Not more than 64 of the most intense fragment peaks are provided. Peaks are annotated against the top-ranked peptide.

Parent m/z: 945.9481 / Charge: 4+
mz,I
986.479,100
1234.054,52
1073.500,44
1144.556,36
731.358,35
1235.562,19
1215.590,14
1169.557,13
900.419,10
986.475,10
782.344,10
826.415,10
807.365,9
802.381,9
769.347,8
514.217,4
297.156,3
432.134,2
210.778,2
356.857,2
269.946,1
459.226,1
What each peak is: {"802.381": "y8", "986.479": "y10", "1073.500": "y11", "1144.556": "y12", "1215.590": "y13", "210.778": "b5^3", "731.358": "b6", "807.365": "b15^2", "1169.557": "b22^2", "1234.054": "b23^2", "297.156": "int. PAQ", "514.217": "int. PSVDD"}
Suggested sequence: EKKDETTPAQGDNAQPAQLEEGEVAASPSAPSVDDAK, strong, 90%
Modifications: none
Calculated mass: 3779.7610 Da
Precursor error: +0.6 ppm
Share of listed intensity explained: 81%
Organism: Chlamydomonas reinhardtii
Neutral mass: 3779.763 Da

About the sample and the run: The origin of the sample is Chlamydomonas reinhardtii. Recorded for this sample: material: cells, membrane-enriched pellet; treatment: control (UV-B blocked); time: 16 h; medium: High Salt Medium. Proteolysis: trypsin. Analysis was carried out on Q Exactive HF.